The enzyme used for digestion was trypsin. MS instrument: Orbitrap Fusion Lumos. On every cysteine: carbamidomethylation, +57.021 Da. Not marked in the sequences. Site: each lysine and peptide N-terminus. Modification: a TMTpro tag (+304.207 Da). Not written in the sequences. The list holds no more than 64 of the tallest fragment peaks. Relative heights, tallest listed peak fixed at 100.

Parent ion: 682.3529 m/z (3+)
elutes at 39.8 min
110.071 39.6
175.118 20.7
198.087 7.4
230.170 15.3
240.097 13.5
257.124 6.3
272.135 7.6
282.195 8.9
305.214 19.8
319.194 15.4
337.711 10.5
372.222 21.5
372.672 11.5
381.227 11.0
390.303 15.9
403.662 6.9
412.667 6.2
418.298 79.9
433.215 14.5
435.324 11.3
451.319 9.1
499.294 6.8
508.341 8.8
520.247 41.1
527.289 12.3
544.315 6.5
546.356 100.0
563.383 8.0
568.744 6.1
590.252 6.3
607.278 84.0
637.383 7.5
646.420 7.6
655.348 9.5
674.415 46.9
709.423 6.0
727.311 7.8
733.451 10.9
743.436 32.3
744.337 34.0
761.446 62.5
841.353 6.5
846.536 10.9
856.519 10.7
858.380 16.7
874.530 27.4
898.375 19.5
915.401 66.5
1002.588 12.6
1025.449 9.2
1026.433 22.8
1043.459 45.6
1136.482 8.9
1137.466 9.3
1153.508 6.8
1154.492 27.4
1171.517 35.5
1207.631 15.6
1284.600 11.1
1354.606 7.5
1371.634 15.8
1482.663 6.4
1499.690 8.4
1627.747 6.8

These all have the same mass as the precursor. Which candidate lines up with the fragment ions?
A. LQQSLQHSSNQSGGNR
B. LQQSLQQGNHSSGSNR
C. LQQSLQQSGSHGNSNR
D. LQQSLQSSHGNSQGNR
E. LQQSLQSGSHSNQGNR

The peptide is LQQSLQQGNHSSGSNR (B). Counting the matched b and y ions gives 13 for A, 20 for B, 14 for C, 13 for D and 13 for E.

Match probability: 99%
Labelled peaks:
b2 546.356
y6 607.278
b1 418.298
y9 915.401
b4 761.446
b3 674.415
y10 1043.459
y5 520.247
immonium H 110.071
y11 1171.517
y7 744.337
b4-18 743.436
b5 874.530
y11-17 1154.492
y10-17 1026.433
y1 175.118
cleaved tag 305.214
y9-17 898.375
y8 858.380
a1 390.303
y13 1371.634
y4 433.215
b6 1002.588
y7(2+) 372.672
y12 1284.600
a4 733.451
a5 846.536
b5-18 856.519
y10-18 1025.449
y14 1499.690
y7-17 727.311
a3 646.420
y2-17 272.135
y13-17 1354.606
y11-18 1153.508
y15 1627.747
y8-17 841.353
y14-17 1482.663
y6-17 590.252
int QQ 257.124